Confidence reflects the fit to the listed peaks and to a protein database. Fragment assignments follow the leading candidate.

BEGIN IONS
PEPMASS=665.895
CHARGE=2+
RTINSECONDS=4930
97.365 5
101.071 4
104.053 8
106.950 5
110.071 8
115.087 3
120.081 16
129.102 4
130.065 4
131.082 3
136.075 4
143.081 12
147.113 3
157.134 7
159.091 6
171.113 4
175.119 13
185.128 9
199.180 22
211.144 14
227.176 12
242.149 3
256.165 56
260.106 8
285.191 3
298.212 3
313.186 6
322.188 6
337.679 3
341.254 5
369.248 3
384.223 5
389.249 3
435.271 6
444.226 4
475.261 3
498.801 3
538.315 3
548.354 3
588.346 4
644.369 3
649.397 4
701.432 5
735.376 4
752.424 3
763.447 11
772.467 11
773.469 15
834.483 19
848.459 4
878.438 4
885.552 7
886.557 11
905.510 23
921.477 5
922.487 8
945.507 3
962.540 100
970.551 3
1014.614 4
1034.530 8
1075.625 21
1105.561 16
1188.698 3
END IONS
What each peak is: 175.12 y1 +R, 322.19 y2 +F, 435.27 y3 +I, 548.35 y4 +L, 649.40 y5 +T, 763.45 y6 +N, 834.48 y7 +A, 905.51 y8 +A, 962.54 y9 +G, 1075.63 y10 +I, 538.32 y10²⁺, 1188.70 y11 +L, 143.08 b2 +AA, 256.17 b3 +L, 369.25 b4 +I, 945.51 y9-NH3, 115.09 a2, 341.25 a4, 157.13 internal AL-CO, 171.11 internal IG, 185.13 internal AL, 242.15 internal IGA, 313.19 internal IGAA, 120.08 immonium F
What it could be:
#1 AALIGAANTLIFR (secure, 99%)
Calculated mass: 1329.7769 Da
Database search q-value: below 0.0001
Organism: Paracoccus denitrificans
Neutral mass: 1329.775 Da
Stretches of unproven order: none
Further peaks fit a co-eluting peptide: ILAEGLENVFAR (2+), giving 227.18 b2, 298.21 b3, 735.38 y6, 848.46 y7, 1034.53 y9, 1105.56 y10

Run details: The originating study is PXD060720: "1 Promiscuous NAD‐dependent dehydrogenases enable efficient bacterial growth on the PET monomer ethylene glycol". Species: Paracoccus denitrificans SD1. Conditions of this sample: material: cells. Proteins were digested with trypsin. Instrument and fragmentation method: Orbitrap Exploris 480, HCD.